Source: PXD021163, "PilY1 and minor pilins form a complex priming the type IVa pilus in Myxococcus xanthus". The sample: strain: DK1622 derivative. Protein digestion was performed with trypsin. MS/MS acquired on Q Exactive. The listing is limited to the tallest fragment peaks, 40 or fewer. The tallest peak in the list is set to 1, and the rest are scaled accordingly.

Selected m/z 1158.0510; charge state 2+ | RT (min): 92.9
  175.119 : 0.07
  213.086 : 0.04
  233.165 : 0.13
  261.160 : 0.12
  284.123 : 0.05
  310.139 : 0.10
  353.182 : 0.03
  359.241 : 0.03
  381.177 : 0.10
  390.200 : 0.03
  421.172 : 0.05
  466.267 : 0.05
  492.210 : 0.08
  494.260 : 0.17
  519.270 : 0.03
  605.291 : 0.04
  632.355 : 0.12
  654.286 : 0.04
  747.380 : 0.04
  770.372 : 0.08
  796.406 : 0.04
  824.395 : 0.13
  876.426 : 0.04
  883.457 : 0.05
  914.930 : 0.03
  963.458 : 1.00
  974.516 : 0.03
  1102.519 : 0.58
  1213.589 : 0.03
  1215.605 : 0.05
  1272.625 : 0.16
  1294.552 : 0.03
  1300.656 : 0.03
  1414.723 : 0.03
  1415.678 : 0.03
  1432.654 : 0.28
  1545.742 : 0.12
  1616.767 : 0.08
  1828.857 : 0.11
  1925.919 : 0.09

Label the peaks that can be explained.
175.119 is y1 +R, 359.241 is y3 +AL, 519.270 is y4 +C(+57.02), 632.355 is y5 +L, 747.380 is y6 +D, 876.426 is y7 +E, 1102.519 is y9 +PE, 1215.605 is y10 +L, 1272.625 is y11 +G, 1432.654 is y12 +C(+57.02), 1545.742 is y13 +I, 1616.767 is y14 +A, 1828.857 is y16 +PD, 914.930 is y16^2, 1925.919 is y17 +P, 963.458 is y17^2, 261.160 is b2 +IF, 390.200 is b3 +E, 770.372 is b7, 883.457 is b8 +I, 1213.589 is b11 +C(+57.02)GL, 233.165 is a2, 213.086 is int. PD, 284.123 is int. PDA, 310.139 is int. PPD, 381.177 is int. PPDA, 494.260 is int. PPDAI

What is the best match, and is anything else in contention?
  IFEPPDAIC(+57.02)GLPEEDLC(+57.02)ALR (firm)

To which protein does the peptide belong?
Transcriptional regulator, MarR family (MXAN_6486, Q1CYB5), residues 134 to 153.

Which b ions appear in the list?
b2, b3, b7, b8 and b11.